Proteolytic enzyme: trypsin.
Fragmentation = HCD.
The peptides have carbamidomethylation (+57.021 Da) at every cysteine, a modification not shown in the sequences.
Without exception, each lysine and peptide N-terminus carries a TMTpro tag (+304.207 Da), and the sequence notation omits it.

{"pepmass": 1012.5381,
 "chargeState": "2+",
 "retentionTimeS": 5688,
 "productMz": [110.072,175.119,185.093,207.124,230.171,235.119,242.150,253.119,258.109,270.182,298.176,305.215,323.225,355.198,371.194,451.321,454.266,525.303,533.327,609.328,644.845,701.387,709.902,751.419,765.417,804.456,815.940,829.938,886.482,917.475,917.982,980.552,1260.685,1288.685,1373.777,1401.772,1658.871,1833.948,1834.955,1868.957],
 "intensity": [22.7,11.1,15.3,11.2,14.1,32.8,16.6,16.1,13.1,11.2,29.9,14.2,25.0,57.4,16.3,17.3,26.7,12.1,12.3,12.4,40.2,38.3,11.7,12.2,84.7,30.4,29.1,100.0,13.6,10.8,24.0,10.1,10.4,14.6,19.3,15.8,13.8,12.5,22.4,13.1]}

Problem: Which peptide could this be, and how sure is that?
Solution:
1. LDRDPASGTALQEISF (0.99)

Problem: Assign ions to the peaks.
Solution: y2 +SF = 253.12; b2 +LD = 533.33; b4 +RD = 804.46; b9++ = 609.33; b10 +A = 1288.69; b10++ = 644.85; b11 +L = 1401.77; b11++ = 701.39; b12++ +Q = 765.42; b13 +E = 1658.87; b13++ = 829.94; b14++ +I = 886.48; a10 = 1260.69; a11 = 1373.78; LQ internal = 242.15; QE internal = 258.11; LQE internal = 371.19; whole tag = 305.22

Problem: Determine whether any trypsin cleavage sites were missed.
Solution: Cleavage was missed after R3, for a total of 1.